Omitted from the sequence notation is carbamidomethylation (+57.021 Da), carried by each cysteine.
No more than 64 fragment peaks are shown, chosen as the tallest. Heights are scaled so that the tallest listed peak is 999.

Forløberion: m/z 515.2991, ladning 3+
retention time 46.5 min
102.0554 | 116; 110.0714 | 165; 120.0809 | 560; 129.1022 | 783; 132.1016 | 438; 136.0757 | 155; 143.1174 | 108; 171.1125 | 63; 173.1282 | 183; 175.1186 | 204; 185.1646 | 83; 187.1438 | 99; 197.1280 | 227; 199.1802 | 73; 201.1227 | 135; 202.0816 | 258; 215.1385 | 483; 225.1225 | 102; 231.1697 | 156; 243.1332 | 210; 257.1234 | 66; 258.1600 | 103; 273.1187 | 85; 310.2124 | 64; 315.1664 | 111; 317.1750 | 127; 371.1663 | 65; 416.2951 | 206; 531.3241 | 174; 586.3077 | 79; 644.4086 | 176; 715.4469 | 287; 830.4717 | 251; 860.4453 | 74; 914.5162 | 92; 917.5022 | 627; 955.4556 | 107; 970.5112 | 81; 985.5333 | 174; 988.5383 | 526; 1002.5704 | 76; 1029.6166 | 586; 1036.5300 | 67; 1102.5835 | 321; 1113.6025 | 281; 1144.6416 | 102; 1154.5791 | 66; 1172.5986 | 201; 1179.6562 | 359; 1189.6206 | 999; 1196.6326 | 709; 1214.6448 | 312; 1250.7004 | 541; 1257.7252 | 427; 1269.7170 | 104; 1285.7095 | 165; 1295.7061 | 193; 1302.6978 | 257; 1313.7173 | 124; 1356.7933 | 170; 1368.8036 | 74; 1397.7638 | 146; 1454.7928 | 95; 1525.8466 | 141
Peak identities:
132.10  y(1) +L
231.17  y(2) +V
1302.70  y(12)
914.52  b(8)
985.53  b(9) +A
1113.60  b(10) +Q
1214.64  b(11) +T
1313.72  b(12) +V
1397.76  y(13)-H2O
1196.63  b(11)-H2O
1295.71  b(12)-H2O
110.07  Imm-H
120.08  Imm-F
Assignment: KITTVFSHAQTVVL, probability 0.99
Monoisotopic mass: 1542.8770 Da; Precursor error: -1.0 ppm; Matched intensity: 25%; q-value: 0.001; Observed mass: 1542.875 Da; Stretches of unproven order: K1-I2, T3-H8

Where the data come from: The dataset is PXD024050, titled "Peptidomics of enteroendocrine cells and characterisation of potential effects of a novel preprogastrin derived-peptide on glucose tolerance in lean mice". organism=Mus musculus. Measurement was carried out with no protease digestion. Note that the instrument was Q Exactive.